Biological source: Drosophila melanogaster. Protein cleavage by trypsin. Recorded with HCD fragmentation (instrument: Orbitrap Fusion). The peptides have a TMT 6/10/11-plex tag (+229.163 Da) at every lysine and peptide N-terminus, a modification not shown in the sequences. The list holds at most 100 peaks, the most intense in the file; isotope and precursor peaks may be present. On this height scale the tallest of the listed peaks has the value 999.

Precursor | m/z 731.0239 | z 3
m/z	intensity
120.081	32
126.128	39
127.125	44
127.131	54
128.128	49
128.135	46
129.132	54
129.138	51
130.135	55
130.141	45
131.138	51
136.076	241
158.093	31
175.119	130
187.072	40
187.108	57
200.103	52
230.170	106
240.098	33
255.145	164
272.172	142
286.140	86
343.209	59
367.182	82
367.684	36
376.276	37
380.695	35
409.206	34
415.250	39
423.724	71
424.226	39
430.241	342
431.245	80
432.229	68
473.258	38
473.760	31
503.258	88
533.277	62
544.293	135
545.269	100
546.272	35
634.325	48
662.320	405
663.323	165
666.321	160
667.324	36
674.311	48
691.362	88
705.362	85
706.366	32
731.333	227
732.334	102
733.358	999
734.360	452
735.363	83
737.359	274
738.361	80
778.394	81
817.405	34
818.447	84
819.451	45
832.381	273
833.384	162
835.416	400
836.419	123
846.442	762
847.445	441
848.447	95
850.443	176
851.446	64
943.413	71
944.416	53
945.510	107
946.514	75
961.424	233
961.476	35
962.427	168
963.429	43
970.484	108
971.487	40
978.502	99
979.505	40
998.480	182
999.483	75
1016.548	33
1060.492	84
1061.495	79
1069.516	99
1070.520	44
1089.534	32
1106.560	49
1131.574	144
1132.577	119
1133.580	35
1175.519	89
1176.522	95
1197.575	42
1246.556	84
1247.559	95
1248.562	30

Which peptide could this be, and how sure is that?
SDTEALVADVETGEDSAPR
Match confidence: 99%

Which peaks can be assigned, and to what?
126.128: reporter | 127.125: reporter | 127.131: reporter | 128.128: reporter | 128.135: reporter | 129.132: reporter | 129.138: reporter | 130.135: reporter | 130.141: reporter | 131.138: reporter | 158.093: y1-NH3+ | 175.119: y1+ | 187.072: internal AD | 230.170: intact tag | 255.145: y2-NH3+ | 272.172: y2+ | 286.140: internal VAD | 343.209: y3+ | 430.241: y4+ | 431.245: y4+ isotope | 432.229: b2+ | 533.277: b3+ | 545.269: y5+ | 546.272: y5+ isotope | 634.325: a4+ | 662.320: b4+ | 663.323: b4+ isotope | 674.311: y6+ | 705.362: a5+ | 706.366: a5+ isotope | 733.358: b5+ | 734.360: b5+ isotope | 735.363: b5+ 2nd isotope | 818.447: a6+ | 819.451: a6+ isotope | 832.381: y8+ | 833.384: y8+ isotope | 846.442: b6+ | 847.445: b6+ isotope | 848.447: b6+ 2nd isotope | 943.413: y9-H2O+ | 944.416: y9-H2O+ isotope | 945.510: b7+ | 946.514: b7+ isotope | 961.424: y9+ | 962.427: y9+ isotope | 963.429: y9+ 2nd isotope | 1016.548: b8+ | 1060.492: y10+ | 1061.495: y10+ isotope | 1131.574: b9+ | 1132.577: b9+ isotope | 1133.580: b9+ 2nd isotope | 1175.519: y11+ | 1176.522: y11+ isotope | 1246.556: y12+ | 1247.559: y12+ isotope | 1248.562: y12+ 2nd isotope

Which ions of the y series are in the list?
y1, y2, y3, y4, y5, y6, y8, y9, y10, y11 and y12.